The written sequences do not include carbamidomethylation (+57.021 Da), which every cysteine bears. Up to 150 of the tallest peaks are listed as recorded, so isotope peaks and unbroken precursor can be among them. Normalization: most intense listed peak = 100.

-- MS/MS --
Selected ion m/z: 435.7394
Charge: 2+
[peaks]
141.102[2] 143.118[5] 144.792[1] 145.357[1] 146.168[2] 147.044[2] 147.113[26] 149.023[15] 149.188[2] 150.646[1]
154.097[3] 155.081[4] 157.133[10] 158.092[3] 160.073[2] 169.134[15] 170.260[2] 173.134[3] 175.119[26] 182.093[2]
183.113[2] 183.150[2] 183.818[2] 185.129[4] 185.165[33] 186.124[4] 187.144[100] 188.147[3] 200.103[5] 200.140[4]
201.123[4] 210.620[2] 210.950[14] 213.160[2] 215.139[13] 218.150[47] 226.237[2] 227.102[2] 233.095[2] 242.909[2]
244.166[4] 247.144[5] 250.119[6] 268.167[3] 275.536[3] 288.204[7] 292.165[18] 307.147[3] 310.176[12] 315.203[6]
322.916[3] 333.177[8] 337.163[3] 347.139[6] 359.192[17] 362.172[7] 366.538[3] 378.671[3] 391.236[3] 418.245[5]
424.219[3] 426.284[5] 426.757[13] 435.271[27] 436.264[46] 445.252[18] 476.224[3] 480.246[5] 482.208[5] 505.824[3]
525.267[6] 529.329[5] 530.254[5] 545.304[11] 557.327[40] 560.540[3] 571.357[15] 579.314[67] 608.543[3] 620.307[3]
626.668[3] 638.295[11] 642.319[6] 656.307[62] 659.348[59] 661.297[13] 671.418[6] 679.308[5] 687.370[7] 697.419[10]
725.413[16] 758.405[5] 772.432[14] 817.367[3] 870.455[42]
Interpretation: YKVFDAK (near certain)
Precursor mass error: -0.5 ppm
Intensity explained: 17%
From protein: Heterogeneous nuclear ribonucleoprotein L-like (Hnrnpll, Q921F4)
Protein's organism: Mus musculus
Order not fixed by the main ion series: Y1-K2
Fragment annotation:
147.113	y1
200.140	y2-H2O
201.123	y2-NH3
218.150	y2
292.165	b2
333.177	y3
391.236	b3
480.246	y4
579.314	y5

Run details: In terms of species, the sample is from Mus musculus. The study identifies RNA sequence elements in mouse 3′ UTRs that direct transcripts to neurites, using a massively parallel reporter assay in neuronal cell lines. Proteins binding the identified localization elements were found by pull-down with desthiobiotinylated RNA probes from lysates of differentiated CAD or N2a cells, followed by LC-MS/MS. Conditions of this sample: material: RNA pull-down eluate from differentiated neuronal cell lysate; extract: desthiobiotinylated RNA affinity purification. Peptides were generated by digestion with trypsin. MS/MS acquired on Q Exactive HF. These are deconvoluted peaks, so an ion of higher charge, the precursor included, can appear at its 1+ m/z.